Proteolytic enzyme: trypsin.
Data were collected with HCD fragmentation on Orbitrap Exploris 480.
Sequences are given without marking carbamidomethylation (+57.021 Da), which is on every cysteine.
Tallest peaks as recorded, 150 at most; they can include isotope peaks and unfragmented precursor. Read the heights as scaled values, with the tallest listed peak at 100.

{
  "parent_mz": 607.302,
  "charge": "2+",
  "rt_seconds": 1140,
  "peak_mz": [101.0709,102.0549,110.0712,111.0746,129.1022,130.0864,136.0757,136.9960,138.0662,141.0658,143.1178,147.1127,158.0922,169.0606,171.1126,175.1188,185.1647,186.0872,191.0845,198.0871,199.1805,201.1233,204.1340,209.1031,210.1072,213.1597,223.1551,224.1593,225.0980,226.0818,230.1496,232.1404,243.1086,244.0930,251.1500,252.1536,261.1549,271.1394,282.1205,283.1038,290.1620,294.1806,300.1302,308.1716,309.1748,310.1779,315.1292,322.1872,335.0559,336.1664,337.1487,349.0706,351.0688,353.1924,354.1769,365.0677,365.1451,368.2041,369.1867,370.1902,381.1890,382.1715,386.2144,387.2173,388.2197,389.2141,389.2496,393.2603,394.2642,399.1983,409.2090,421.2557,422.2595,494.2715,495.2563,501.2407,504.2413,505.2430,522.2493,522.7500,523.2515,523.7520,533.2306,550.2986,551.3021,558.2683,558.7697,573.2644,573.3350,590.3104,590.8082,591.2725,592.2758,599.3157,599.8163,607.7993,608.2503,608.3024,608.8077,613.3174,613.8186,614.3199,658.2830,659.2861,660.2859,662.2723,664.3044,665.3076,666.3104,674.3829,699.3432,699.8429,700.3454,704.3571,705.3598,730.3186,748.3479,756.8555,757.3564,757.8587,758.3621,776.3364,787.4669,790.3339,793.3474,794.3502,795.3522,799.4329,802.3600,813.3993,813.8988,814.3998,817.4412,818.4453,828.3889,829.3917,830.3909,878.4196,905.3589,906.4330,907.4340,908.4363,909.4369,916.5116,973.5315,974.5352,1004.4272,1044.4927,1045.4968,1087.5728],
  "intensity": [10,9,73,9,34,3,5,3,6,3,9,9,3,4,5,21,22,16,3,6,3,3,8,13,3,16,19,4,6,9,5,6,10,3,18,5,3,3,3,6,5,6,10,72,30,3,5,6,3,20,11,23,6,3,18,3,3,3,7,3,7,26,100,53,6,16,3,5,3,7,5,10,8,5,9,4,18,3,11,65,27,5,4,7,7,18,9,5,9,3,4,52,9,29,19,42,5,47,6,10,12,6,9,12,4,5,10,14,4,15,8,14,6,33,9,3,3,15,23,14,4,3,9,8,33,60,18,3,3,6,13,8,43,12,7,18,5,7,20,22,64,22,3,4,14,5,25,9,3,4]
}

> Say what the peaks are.
175.1188 is y1 +R, 386.2144 is y3 +PN, 501.2407 is y4 +D, 664.3044 is y5 +Y, 793.3474 is y6 +E, 906.4330 is y7 +I, 522.2493 is y8++ +H, 171.1126 is b2 +VA, 308.1716 is b3 +H, 421.2557 is b4 +I, 550.2986 is b5 +E, 828.3889 is b7 +YD, 158.0922 is y1-NH3, 368.2041 is y3-H2O, 369.1867 is y3-NH3, 290.1620 is b3-H2O, 907.4340 is b8-H2O, 143.1178 is a2, 393.2603 is a4, 322.1872 is int. AHI, 102.0549 is imm(E), 110.0712 is imm(H), 136.0757 is imm(Y), 111.0746 is imm(H) isotope, 309.1748 is b3 isotope, 310.1779 is b3 2nd isotope, 370.1902 is y3-NH3 isotope, 387.2173 is y3 isotope, 388.2197 is y3 2nd isotope, 908.4363 is b8-H2O isotope, 909.4369 is b8-H2O 2nd isotope

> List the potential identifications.
VAHIEYDPNR (secure)

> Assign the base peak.
Identity of m/z 386.2144: y3 - the last 3 residues (PNR), charge 1+.

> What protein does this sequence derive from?
Large ribosomal subunit protein uL2 (rplB, D6B586, Streptomyces albidoflavus), residues 79 to 88; number of other genes with the same peptide: 1.